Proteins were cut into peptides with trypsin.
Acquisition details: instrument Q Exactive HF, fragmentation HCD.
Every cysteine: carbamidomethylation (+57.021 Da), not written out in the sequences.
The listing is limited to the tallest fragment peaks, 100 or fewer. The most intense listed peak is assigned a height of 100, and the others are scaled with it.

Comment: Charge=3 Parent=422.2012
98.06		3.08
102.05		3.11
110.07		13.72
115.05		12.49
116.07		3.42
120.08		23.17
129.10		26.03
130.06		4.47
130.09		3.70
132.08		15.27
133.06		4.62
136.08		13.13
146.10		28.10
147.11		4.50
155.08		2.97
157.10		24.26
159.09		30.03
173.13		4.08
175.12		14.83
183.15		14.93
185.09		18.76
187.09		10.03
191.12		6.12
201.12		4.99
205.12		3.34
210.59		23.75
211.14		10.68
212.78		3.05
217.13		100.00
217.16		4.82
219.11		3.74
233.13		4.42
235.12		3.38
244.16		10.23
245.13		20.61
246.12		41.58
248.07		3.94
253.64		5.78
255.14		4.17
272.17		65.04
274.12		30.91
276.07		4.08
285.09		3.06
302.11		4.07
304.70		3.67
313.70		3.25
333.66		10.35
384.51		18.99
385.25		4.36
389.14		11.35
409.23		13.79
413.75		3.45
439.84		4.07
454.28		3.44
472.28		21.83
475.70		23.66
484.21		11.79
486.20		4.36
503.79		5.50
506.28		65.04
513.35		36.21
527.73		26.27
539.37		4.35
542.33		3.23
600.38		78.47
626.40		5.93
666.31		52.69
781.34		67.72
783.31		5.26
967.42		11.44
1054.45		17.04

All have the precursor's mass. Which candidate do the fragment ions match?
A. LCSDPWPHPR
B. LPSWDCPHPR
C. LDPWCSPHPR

Which one? B, LPSWDCPHPR.

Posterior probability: 0.99
Fragment ions:
| m/z | ion |
|---|---|
| 110.07 | imm. H |
| 157.10 | int PS-CO |
| 159.09 | imm. W |
| 175.12 | y(1) |
| 183.15 | a(2) |
| 185.09 | int PS |
| 205.12 | y(3)++ |
| 211.14 | b(2) |
| 235.12 | int PH |
| 245.13 | y(4)-NH3++ |
| 246.12 | int SW-CO |
| 248.07 | int DC-CO |
| 253.64 | y(4)++ |
| 255.14 | y(2)-NH3 |
| 272.17 | y(2) |
| 274.12 | int SW |
| 276.07 | int DC |
| 302.11 | int WD |
| 333.66 | y(5)++ |
| 384.51 | y(9)+++ |
| 389.14 | int SWD |
| 409.23 | y(3) |
| 475.70 | y(7)-NH3++ |
| 484.21 | y(7)++ |
| 486.20 | int PSWD |
| 506.28 | y(4) |
| 527.73 | y(8)++ |
| 666.31 | y(5) |
| 781.34 | y(6) |
| 967.42 | y(7) |
| 1054.45 | y(8) |